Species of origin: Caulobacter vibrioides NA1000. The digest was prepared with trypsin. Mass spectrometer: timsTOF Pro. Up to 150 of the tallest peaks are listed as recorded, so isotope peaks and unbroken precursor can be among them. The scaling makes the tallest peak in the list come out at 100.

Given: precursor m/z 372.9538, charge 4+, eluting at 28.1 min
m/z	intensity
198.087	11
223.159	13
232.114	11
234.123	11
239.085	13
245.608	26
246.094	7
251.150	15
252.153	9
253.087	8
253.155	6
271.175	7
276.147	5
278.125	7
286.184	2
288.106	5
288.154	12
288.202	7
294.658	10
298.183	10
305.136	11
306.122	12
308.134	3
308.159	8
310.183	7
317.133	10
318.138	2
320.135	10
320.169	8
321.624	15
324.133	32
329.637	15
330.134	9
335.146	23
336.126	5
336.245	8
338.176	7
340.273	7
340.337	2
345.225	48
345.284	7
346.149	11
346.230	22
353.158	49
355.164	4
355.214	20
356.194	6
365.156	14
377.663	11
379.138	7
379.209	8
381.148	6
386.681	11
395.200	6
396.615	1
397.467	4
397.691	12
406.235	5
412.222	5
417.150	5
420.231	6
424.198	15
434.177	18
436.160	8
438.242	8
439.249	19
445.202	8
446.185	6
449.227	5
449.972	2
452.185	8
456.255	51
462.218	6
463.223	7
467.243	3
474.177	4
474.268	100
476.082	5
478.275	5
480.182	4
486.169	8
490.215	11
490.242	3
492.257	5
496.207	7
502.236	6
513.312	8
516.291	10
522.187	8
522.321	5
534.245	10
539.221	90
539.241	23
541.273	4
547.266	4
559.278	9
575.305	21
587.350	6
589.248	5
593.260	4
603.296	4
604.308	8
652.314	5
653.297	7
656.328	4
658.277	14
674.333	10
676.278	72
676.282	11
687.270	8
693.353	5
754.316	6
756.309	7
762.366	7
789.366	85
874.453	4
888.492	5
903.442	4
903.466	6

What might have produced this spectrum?
LHSQHADLLEGIR (0.99)

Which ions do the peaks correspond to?
223.159 [a2], 251.150 [b2], 271.175 [y2-NH3], 288.202 [y2], 310.183 [a3], 320.169 [b3-H2O], 335.146 [internal HSQ-H2O], 338.176 [b3], 345.225 [y3], 346.230 [y3 isotope], 353.158 [internal HSQ], 452.185 [internal QHAD], 456.255 [y4-H2O], 474.268 [y4], 490.215 [internal HSQH], 575.305 [a5], 587.350 [y5], 603.296 [b5], 656.328 [b6-H2O], 674.333 [b6], 789.366 [b7]

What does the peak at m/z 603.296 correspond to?
m/z 603.296 is assigned as b5, that is, the first 5 residues (LHSQH), charge 1+.

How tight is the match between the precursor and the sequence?
Calc. m/z 372.9534, error +1.1 ppm.

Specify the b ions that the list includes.
b2, b3, b5, b6 and b7.

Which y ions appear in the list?
y2, y3, y4 and y5.